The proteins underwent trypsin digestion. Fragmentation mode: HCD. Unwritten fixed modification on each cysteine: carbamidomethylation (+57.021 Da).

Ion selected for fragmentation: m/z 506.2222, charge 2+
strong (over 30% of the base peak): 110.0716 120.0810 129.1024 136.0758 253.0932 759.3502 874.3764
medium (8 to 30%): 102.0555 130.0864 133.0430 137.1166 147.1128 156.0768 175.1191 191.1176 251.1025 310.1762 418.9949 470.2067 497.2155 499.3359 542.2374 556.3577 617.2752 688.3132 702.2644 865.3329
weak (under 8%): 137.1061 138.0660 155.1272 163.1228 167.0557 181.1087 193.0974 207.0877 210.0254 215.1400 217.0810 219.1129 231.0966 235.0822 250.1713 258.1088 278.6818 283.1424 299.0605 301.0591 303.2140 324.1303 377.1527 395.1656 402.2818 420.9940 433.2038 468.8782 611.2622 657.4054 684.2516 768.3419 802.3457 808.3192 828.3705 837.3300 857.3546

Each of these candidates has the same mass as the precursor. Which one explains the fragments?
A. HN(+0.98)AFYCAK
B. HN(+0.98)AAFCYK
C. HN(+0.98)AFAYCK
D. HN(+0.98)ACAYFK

B fits best. Looking at matched b and y ions, we get 7 for A, 13 for B, 9 for C and 7 for D.

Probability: 99%
Ion assignments:
110.0716,imm H
120.0810,imm F
136.0758,imm Y
874.3764,y7
759.3502,y6
253.0932,b2
129.1024,y1-H2O
497.2155,precursor-H2O++
147.1128,y1
310.1762,y2
702.2644,b6
470.2067,y3
130.0864,y1-NH3
542.2374,b5
191.1176,internal AF-CO
617.2752,y4
865.3329,b7
133.0430,imm C(cam)
688.3132,y5
395.1656,b4
219.1129,internal AF
324.1303,b3
837.3300,a7
377.1527,b4-H2O
235.0822,b2-H2O
258.1088,internal N(+0.98)AA
684.2516,b6-H2O
857.3546,y7-NH3